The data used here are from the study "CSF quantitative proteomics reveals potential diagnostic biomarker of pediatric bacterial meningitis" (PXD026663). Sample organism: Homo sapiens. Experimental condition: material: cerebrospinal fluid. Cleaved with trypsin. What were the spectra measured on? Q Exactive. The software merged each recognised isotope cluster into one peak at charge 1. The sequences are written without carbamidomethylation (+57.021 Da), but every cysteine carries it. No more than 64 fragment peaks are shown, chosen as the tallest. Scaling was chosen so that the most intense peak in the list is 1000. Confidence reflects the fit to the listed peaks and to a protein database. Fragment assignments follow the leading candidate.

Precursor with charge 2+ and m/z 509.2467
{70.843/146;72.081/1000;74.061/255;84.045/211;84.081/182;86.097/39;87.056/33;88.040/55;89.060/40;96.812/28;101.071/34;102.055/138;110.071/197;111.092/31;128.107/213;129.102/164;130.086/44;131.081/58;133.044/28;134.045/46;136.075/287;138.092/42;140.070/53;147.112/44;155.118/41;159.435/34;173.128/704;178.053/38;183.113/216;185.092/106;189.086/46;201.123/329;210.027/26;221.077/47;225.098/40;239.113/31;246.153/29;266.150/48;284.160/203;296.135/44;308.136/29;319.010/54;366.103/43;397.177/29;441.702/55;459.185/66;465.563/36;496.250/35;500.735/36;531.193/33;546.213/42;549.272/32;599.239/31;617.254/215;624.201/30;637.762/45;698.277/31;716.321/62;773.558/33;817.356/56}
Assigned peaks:
m/z 134.045: y1+ +D
m/z 221.077: y2+ +S
m/z 459.185: y4+ +HT
m/z 546.213: y5+ +S
m/z 617.254: y6+ +A
m/z 716.321: y7+ +V
m/z 817.356: y8+ +T
m/z 201.123: b2+ +VT
m/z 599.239: y6-H2O+
m/z 183.113: b2-H2O+
m/z 284.160: b3-H2O+
m/z 173.128: a2+
m/z 500.735: p-NH3++
m/z 189.086: internal TS
m/z 225.098: internal SH
m/z 239.113: internal HT
m/z 296.135: internal ASH
m/z 72.081: imm. V
m/z 74.061: imm. T
m/z 88.040: imm. D
m/z 110.071: imm. H
Sequence: VTTVASHTSD
P(correct): 99%
Modified residues: none
Explained intensity: 59%
Protein match: Clusterin (CLU, P10909)
Location: 386-395
Neutral mass: 1016.479 Da
Order taken from the database: V1-T2, H7-T8